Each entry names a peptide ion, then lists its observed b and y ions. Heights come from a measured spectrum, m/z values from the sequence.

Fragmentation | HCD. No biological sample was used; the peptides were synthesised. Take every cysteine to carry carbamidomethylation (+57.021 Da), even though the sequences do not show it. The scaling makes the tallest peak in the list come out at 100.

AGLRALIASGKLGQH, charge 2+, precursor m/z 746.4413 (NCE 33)
129.066 1 (b2)
156.077 100 (y1)
284.135 6 (y2)
341.157 32 (y3)
398.251 7 (b4)
454.241 17 (y4)
469.288 2 (b5)
519.825 2 (b11++)
576.367 13 (b12++)
582.372 8 (b6)
604.877 10 (b13++)
639.357 8 (y6)
668.907 14 (b14++)
695.456 19 (b7)
726.389 6 (y7)
766.493 17 (b8)
797.426 9 (y8)
853.525 12 (b9)
910.547 18 (b10)
1023.595 2 (y10)
1038.642 27 (b11)
1094.632 2 (y11)
1151.726 14 (b12)
1208.747 12 (b13)
1336.806 20 (b14)

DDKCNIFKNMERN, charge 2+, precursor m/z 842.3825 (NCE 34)
133.061 8 (y1)
231.061 4 (b2)
289.162 22 (y2)
359.156 12 (b3)
418.204 13 (y3)
519.187 34 (b4)
549.245 30 (y4)
583.293 5 (y9++)
633.230 23 (b5)
663.288 77 (y5)
727.356 48 (y11++)
746.314 18 (b6)
776.356 19 (b12++)
784.869 19 (y12++)
791.383 55 (y6)
893.382 5 (b7)
938.451 100 (y7)
1051.535 35 (y8)
1165.578 40 (y9)
1325.609 23 (y10)

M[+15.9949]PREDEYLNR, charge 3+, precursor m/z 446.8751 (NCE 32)
175.119 26 (y1)
201.102 1 (b3++)
201.627 3 (y3++)
265.623 1 (b4++)
283.158 4 (y4++)
289.162 52 (y2)
323.137 7 (b5++)
387.658 4 (b6++)
402.246 100 (y3)
530.239 2 (b4)
547.765 4 (y8++)
565.309 48 (y4)
596.291 52 (y9++)
645.266 20 (b5)
694.352 13 (y5)
774.309 29 (b6)
809.379 2 (y6)
937.372 5 (b7)

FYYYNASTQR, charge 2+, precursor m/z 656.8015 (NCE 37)
175.119 34 (y1)
303.178 8 (y2)
311.139 59 (b2)
404.225 10 (y3)
491.257 30 (y4)
562.294 37 (y5)
676.337 80 (y6)
839.401 90 (y7)
1002.464 100 (y8)
1165.527 9 (y9)

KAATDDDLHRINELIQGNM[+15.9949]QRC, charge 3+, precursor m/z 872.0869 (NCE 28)
179.048 76 (y1)
200.139 18 (b2)
271.176 30 (b3)
372.224 10 (b4)
455.187 8 (y7++)
463.208 9 (y3)
487.251 22 (b5)
562.278 20 (b10++)
602.278 32 (b6)
618.820 10 (b11++)
675.842 16 (b12++)
717.305 60 (b7)
740.363 46 (b13++)
781.308 50 (y6)
796.905 79 (b14++)
824.406 24 (y13++)
830.389 14 (b8)
853.447 82 (b15++)
892.936 28 (y14++)
909.367 72 (y7)
917.476 68 (b16++)
949.478 65 (y15++)
967.448 12 (b9)
1006.991 44 (y16++)
1022.451 30 (y8)
1064.505 50 (y17++)
1122.018 44 (y18++)
1123.549 10 (b10)
1135.535 12 (y9)
1140.556 44 (b20++)
1172.542 44 (y19++)
1208.061 100 (y20++)
1243.579 89 (y21++)

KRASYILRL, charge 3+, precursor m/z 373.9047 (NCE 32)
132.102 3 (y1)
178.624 1 (b3++)
201.147 1 (y3++)
222.140 2 (b4++)
285.203 2 (b2)
288.203 48 (y2)
303.672 2 (b5++)
356.240 1 (b3)
401.287 100 (y3)
443.272 6 (b4)
496.306 5 (y8++)
514.371 38 (y4)
606.336 11 (b5)
677.434 4 (y5)
719.420 1 (b6)
764.466 1 (y6)

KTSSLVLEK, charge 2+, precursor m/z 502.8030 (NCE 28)
147.113 72 (y1)
230.150 14 (b2)
276.155 14 (y2)
389.239 15 (y3)
438.755 7 (y8++)
488.308 5 (y4)
616.366 18 (b6)
688.424 10 (y6)
729.451 14 (b7)
775.456 51 (y7)
858.493 47 (b8)
876.504 100 (y8)

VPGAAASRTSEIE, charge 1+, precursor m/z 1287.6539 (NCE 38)
197.128 19 (b2)
254.150 26 (b3)
261.145 9 (y2)
325.187 37 (b4)
396.224 50 (b5)
467.261 45 (b6)
554.293 14 (b7)
710.394 50 (b8)
734.368 19 (y6)
821.400 18 (y7)
892.437 10 (y8)
898.474 11 (b10)
963.474 15 (y9)
1027.517 100 (b11)
1034.511 11 (y10)
1091.533 32 (y11)
1140.601 28 (b12)
1188.585 16 (y12)